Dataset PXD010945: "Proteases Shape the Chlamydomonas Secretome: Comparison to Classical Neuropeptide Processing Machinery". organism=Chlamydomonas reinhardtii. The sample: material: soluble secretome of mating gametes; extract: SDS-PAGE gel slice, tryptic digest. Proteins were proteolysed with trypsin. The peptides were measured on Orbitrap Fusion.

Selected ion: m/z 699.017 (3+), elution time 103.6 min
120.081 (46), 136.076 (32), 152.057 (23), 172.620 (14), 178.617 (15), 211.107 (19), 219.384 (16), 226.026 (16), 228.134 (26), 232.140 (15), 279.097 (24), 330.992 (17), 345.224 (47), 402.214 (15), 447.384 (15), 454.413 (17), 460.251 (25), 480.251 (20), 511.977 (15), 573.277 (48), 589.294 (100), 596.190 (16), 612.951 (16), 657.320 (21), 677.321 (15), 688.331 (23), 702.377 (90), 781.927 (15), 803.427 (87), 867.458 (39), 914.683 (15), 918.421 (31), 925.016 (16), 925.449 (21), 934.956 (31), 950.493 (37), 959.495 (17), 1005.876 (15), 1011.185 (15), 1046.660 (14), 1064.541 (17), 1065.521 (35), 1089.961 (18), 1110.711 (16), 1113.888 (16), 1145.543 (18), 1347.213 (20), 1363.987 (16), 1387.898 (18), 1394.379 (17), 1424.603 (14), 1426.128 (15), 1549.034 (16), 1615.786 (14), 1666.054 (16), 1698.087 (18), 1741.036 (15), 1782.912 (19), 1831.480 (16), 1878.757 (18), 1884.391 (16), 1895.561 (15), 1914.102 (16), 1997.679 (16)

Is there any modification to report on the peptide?
Nope.

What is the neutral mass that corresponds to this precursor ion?
2094.029 Da; that is (m/z − 1.00728) times 3.

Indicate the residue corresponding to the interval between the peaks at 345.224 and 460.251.
The gap is 115.027, which matches aspartate (D), residue mass 115.027.

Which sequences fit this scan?
VQGDKEPIYDFTLEDLGR, confident

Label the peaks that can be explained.
imm F (120.081), imm Y (136.076), b2-NH3 (211.107), b2 (228.134), y2 (232.140), int YD (279.097), y3 (345.224), y7++ (402.214), y4 (460.251), b10++ (573.277), y5 (589.294), b6 (657.320), b12-H2O++ (688.331), y6 (702.377), y7 (803.427), b8 (867.458), y16-H2O++ (925.449), y8 (950.493), y9 (1065.521), b10 (1145.543)

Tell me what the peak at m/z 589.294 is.
Ion y5 is the peak at m/z 589.294: the last 5 residues (EDLGR), charge 1+.